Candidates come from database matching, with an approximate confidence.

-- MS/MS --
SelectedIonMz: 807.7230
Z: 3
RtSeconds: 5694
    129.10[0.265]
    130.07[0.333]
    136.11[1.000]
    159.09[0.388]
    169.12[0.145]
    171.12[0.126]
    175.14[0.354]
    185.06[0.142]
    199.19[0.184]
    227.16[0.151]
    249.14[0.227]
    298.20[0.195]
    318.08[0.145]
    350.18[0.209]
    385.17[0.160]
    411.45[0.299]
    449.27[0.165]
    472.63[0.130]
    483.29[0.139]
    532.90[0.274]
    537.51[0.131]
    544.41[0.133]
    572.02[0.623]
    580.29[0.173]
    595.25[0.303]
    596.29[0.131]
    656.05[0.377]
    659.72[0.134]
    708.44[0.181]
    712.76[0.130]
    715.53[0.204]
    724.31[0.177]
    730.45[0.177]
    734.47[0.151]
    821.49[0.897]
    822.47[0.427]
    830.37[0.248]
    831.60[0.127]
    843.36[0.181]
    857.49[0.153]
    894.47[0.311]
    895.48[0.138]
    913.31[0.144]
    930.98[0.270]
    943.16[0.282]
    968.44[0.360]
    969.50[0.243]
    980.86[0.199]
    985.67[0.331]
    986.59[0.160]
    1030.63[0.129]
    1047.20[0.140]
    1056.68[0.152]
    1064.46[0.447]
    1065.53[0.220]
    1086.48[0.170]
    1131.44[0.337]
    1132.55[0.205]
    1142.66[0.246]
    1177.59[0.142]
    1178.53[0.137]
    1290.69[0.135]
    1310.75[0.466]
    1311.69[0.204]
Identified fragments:
175.14,y1
227.16,y3^2+
595.25,y5
298.20,y5^2+
724.31,y6
821.49,y7
411.45,y7^2+
968.44,y8
1131.44,y9
830.37,b7
1064.46,b9
532.90,b9^2+
1177.59,b10
1290.69,b11
580.29,b10-H2O^2+
136.11,immonium Y
596.29,y5 isotope
822.47,y7 isotope
1065.53,b9 isotope
1132.55,y9 isotope
Best match: VRDLGC(cam)EYAILYFPEAAYDR 99%
PTMs: carbamidomethylation on C6 | Formula: C110H161N27O33S | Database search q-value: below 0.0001 | Protein: Luciferase-like protein (MSMEI_5564, I7GFN4) | Residues: 296-315 | Species: Mycolicibacterium smegmatis | Measured neutral mass: 2420.147 Da

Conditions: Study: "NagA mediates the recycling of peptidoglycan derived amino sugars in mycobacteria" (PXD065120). The origin of the sample is Mycolicibacterium smegmatis. Peptides were produced with trypsin as the protease. Instrument used: Orbitrap Fusion. Fragments were measured at unit resolution, so match them within 0.5 m/z.